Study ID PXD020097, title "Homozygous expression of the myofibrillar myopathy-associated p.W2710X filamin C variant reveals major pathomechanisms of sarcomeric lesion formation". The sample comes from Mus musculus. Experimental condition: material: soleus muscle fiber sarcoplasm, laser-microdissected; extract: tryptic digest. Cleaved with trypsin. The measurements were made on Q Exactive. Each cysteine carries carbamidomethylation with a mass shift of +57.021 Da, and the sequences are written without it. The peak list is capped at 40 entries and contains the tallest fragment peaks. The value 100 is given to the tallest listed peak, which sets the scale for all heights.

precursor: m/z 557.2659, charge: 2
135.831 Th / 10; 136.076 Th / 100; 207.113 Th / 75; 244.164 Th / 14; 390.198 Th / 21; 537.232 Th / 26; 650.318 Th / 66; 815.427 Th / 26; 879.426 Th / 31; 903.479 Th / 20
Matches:
#1 YATQLM[Oxidation]NEK - 0.99
Modified residues: oxidation on M6; Calculated mass: 1112.5172 Da; Mass error: +0.0 ppm; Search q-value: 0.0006; Protein: Nebulin (Neb, A0A571BF58); Species: Mus musculus; Precursor neutral mass: 1112.517 Da; Stretches of unproven order: Y1-A2, T3-Q4, N7-K9
Fragment assignments: 136.076 -> immonium Y | 207.113 -> a2 | 390.198 -> y3 | 537.232 -> y4 | 650.318 -> y5 | 815.427 -> y7-CH4SO | 879.426 -> y7